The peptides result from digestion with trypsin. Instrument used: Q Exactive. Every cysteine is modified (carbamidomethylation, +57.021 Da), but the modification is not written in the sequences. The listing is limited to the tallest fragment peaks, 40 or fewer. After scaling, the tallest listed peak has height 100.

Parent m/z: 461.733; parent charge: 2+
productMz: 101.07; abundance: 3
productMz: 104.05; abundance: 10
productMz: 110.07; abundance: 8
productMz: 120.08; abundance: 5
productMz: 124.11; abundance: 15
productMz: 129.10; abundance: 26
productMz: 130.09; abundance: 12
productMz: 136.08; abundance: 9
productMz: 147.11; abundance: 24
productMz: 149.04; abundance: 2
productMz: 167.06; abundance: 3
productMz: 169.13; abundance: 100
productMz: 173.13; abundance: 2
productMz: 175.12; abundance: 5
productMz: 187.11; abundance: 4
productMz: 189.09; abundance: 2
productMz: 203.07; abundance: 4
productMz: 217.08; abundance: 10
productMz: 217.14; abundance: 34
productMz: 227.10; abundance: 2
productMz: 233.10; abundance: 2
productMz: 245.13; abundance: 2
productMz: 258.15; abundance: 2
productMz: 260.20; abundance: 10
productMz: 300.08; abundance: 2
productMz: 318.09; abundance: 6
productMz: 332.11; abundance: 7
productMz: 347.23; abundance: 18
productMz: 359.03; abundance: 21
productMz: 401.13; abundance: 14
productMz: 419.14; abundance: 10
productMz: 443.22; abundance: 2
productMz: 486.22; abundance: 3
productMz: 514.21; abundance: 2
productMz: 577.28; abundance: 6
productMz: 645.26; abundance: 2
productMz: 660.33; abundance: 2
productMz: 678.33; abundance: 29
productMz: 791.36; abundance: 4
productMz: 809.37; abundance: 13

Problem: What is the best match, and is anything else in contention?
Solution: LMTDDSLK, 0.99

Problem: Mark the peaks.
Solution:
- 147.11: y1
- 260.20: y2
- 347.23: y3
- 577.28: y5
- 678.33: y6
- 809.37: y7
- 245.13: b2
- 129.10: y1-H2O
- 130.09: y1-NH3
- 660.33: y6-H2O
- 791.36: y7-H2O
- 645.26: b6-H2O
- 217.14: a2
- 300.08: DDS-H2O internal
- 318.09: DDS internal
- 332.11: TDD internal
- 419.14: TDDS internal
- 104.05: M immonium

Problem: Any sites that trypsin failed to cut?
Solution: None were missed.

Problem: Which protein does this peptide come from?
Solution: Diaminopropionate ammonia-lyase (ygeX, A0A0B7GRS5, Treponema phagedenis), residues 353 to 360.